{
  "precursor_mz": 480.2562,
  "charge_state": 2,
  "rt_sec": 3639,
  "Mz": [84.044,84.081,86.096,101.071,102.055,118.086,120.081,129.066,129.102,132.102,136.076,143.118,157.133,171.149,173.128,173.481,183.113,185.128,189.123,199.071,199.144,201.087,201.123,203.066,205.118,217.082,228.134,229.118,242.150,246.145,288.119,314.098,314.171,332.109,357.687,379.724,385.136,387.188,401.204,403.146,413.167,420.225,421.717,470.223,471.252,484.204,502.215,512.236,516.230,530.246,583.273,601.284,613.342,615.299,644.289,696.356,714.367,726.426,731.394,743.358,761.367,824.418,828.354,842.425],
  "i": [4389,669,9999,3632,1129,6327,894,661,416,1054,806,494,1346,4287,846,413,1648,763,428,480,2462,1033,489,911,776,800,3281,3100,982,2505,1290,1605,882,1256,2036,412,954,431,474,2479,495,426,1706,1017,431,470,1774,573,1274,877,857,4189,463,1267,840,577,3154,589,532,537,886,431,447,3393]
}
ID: VVDSEALQV
Confidence: firm
Modifications: none; Chemical formula: C41H70N10O16; Calculated mass: 958.4971 Da; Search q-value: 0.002; From protein: Vigilin (HDLBP, Q00341); Location: 1201-1209; Protein's organism: Homo sapiens; Precursor neutral mass: 958.498 Da
Peak identities: 118.086 (y1+), 246.145 (y2+), 761.367 (y7+), 199.144 (b2+), 314.171 (b3+), 401.204 (b4+), 530.246 (b5+), 601.284 (b6+), 714.367 (b7+), 842.425 (b8+), 228.134 (y2-H2O+), 229.118 (y2-NH3+), 743.358 (y7-H2O+), 512.236 (b5-H2O+), 583.273 (b6-H2O+), 696.356 (b7-H2O+), 824.418 (b8-H2O+), 171.149 (a2+), 471.252 (prec-H2O++), 157.133 (internal-AL-CO), 185.128 (internal-AL), 199.071 (internal-SE-H2O), 201.087 (internal-EA), 203.066 (internal-DS), 217.082 (internal-SE), 242.150 (internal-LQ), 288.119 (internal-SEA), 314.098 (internal-DSE-H2O), 332.109 (internal-DSE), 403.146 (internal-DSEA), 84.044 (Imm-E-H2O), 86.096 (Imm-L/I), 101.071 (Imm-Q), 102.055 (Imm-E)

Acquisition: The sample material stems from Homo sapiens. Conditions of this sample: run type: fraction series; strain: SK-N-MC expressing HLA-A*02:01; material: cells; health: Ewing sarcoma; treatment: interferon gamma; dose: 100 IU/mL; time: 24 h; extract: HLA class I peptides (bb7.2 immunoprecipitation); fraction: 6. Enzyme: none (no digestion step). How were the spectra acquired? On Orbitrap Fusion, using HCD.